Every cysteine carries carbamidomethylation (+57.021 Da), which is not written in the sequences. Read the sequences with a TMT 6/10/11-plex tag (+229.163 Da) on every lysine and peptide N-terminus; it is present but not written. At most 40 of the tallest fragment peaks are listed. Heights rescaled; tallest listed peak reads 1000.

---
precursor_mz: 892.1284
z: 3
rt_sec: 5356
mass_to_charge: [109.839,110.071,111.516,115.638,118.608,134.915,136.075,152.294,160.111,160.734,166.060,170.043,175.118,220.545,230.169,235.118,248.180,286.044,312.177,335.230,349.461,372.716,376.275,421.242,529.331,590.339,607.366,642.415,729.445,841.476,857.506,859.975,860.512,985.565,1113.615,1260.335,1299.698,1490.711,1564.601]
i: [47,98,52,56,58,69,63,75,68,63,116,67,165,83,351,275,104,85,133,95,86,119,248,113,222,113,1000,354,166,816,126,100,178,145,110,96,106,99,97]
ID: WLLSQQQADGSFQDPHPVVHR
Confidence: 99%
Elemental formula: C117[13C]4H181N34[15N]O34; Error: +0.7 ppm; Intensity explained: 69%; Source protein: C4a anaphylatoxin (A0ABI7YU38); Location: 1210-1230; Organism: Felis catus; Precursor neutral mass: 2673.363 Da; Order not fixed by the main ion series: W1-L2, D9-D14, P17-V19
Peak labels: 175.118 is y1 | 312.177 is y2 | 607.366 is y5 | 372.716 is y6 2+ | 841.476 is y7 | 421.242 is y7 2+ | 1490.711 is y13 | 529.331 is b2 | 642.415 is b3 | 729.445 is b4 | 857.506 is b5 | 985.565 is b6 | 1113.615 is b7 | 590.339 is y5-NH3 | 235.118 is internal-PH | 110.071 is immonium H | 230.169 is intact tag

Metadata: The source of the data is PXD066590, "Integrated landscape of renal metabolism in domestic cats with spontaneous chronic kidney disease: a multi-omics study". Material from Felis catus was analysed. Recorded for this sample: material: kidney cortex. The proteins had been digested by trypsin. These spectra were measured on Orbitrap Fusion Lumos.